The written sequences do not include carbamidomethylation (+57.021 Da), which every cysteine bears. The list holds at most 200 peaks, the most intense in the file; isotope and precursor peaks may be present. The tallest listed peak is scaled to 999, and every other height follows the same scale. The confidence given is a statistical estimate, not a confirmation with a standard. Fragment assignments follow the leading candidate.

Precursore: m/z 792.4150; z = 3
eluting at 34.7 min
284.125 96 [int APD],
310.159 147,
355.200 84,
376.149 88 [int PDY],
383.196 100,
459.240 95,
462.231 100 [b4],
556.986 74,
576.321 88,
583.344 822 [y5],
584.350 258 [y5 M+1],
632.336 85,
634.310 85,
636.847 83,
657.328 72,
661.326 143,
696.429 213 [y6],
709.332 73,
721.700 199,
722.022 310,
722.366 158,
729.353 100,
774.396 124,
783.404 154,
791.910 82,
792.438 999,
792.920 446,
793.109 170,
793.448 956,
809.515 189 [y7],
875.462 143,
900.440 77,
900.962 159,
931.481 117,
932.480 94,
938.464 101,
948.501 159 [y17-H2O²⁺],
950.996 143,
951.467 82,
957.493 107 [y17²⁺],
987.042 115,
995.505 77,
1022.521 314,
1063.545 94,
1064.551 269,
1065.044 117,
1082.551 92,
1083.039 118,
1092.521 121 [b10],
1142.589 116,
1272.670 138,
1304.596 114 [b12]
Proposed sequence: YLNAGQTCIAPDYVLIPPELK
Estimated confidence: 90%
Mods: only the fixed ones
Formula: C109H171N25O32S
Share of listed intensity explained: 24%
Cleavages seen: 6 of 20
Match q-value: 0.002
Residues the ladder does not order: Y1-A4, G5-A10, P11-D12, Y13-V14, P17-K21

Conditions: Taxon: Myxococcus xanthus. Experimental condition: material: cells; treatment: biotin 100 µM and cephalexin 35 µg/ml; time: 4 h; medium: 1% CTT liquid medium; extract: streptavidin enrichment of biotinylated proteins, on-bead tryptic digest. Proteins were subjected to digestion with trypsin. Acquisition details: instrument Orbitrap Exploris 480, fragmentation HCD.